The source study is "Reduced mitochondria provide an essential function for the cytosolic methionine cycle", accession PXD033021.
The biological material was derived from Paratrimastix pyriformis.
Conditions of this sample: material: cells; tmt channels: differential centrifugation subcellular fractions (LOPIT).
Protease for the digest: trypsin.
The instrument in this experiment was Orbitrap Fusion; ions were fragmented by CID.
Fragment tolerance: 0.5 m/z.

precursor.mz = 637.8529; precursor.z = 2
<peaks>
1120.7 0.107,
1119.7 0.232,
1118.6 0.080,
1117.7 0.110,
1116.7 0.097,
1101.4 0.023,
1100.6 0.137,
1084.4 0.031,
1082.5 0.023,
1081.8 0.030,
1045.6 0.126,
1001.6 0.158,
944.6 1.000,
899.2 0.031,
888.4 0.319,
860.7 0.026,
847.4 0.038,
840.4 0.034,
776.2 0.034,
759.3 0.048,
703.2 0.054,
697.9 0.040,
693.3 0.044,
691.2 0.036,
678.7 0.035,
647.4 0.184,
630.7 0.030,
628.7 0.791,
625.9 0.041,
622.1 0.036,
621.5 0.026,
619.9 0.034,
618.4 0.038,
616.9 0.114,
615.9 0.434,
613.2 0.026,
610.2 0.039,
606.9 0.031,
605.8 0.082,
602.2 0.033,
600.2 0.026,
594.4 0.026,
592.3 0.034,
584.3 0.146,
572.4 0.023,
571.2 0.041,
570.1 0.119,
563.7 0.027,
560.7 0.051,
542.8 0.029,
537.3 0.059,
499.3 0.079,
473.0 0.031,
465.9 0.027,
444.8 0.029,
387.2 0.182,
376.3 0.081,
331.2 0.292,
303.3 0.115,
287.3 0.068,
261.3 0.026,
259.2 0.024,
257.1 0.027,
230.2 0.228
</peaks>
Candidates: {"[TMT6plex]-TPAEMEIVR": 0.99}
Formula: C52[13C]4H96N13[15N]O17S; Calculated mass: 1273.6903 Da; Taxon: Paratrimastix pyriformis
Fragment annotation: {"y8": 944.6, "prec-H2O(2+)": 628.7, "b6": 888.4, "b1": 331.2, "y5": 647.4, "y3": 387.2, "b7": 1001.6, "b8": 1100.6, "a1": 303.3, "y7": 847.4, "y2-NH3": 257.1}